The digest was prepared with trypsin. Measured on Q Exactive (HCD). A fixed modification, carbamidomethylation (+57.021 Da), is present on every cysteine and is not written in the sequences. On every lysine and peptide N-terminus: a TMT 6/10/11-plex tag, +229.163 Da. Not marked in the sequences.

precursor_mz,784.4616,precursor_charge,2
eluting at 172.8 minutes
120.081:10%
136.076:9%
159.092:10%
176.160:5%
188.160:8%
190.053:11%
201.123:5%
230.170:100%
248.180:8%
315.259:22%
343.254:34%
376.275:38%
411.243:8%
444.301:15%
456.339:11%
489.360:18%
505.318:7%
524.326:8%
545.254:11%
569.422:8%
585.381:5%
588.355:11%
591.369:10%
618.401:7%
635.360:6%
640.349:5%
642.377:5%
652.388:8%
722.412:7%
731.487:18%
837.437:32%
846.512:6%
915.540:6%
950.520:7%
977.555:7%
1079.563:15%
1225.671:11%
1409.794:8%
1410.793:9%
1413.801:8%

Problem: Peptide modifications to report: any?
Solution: None to report.

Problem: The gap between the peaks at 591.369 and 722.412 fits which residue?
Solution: The residue matching the gap of 131.043 is methionine (M), residue mass 131.040.

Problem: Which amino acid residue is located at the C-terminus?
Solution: That is lysine (K).

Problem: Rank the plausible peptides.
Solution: LTFMDLELK
Estimated confidence: 99%

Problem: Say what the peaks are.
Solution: immonium F = 120.081; cleaved tag = 230.170; a1 = 315.259; b1 = 343.254; y1 = 376.275; b2 = 444.301; y2 = 489.360; b3 = 591.369; y3 = 618.401; b4 = 722.412; y4 = 731.487; b5 = 837.437; y5 = 846.512; b6 = 950.520; y6 = 977.555; b7 = 1079.563; y8 = 1225.671

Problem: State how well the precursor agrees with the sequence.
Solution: Expected m/z 784.4621; deviation -0.7 ppm.

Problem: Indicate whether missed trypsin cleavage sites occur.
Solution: None present.

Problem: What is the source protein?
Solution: Structural maintenance of chromosomes flexible hinge domain-containing protein 1 (SMCHD1, A6NHR9), residues 526 to 534.